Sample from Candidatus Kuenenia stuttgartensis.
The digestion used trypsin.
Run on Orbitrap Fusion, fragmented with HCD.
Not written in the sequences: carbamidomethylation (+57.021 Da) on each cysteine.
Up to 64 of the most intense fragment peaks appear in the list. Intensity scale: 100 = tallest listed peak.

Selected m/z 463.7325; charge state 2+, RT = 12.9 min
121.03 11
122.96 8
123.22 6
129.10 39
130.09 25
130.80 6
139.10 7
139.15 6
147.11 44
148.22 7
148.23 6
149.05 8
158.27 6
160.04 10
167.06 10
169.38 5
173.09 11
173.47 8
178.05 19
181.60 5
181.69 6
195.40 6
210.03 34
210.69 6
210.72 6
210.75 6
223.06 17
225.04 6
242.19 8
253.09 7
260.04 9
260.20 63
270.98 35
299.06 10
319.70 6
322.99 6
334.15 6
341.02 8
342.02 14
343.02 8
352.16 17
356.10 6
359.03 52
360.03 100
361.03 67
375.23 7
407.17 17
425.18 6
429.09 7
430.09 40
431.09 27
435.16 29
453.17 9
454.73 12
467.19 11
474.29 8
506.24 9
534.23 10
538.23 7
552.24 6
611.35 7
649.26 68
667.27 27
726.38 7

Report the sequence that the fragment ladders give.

The 2+ precursor at m/z 463.7325 corresponds to a neutral mass of 925.450 Da.

We read the y series from the C-terminus, starting from water plus a proton (19.018):
y1 147.11: +128.09 = K
y2 260.20: +113.09 = L/I
y3 375.23: +115.03 = D
y4 474.29: +99.06 = V
y5 611.35: +137.06 = H
y6 726.38: +115.03 = D
Final y -> MH+: 200.08 = maybe A + E; order not shown

The b ions, taken from the N-terminus, build up from a proton (1.007):
b? 453.17: +452.16 = residues left unassigned
b? 552.24: +99.07 = V
b? 667.27: +115.03 = D
Going from the last b ion to the whole peptide (MH+ minus water): 241.18 = maybe K + L/I; order not shown

What the steps support is [200.08 Da]DHVDLK; they leave the rest open. I and L are not distinguished.

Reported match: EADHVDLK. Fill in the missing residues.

The gap of 200.08 is EA, calculated 200.080.
Total: 925.451 Da calculated, 925.450 Da from the precursor.

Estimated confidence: 0.99
Fragment matches:
y1 147.11
y2 260.20
y3 375.23
y4 474.29
y5 611.35
y6 726.38
b4 453.17
b5 552.24
b6 667.27
y1-H2O 129.10
y1-NH3 130.09
y2-H2O 242.19
b4-H2O 435.16
b5-H2O 534.23
b6-H2O 649.26
a2 173.09
a4 425.18
p-H2O^2 454.73
DHV internal 352.16
DHVD internal 467.19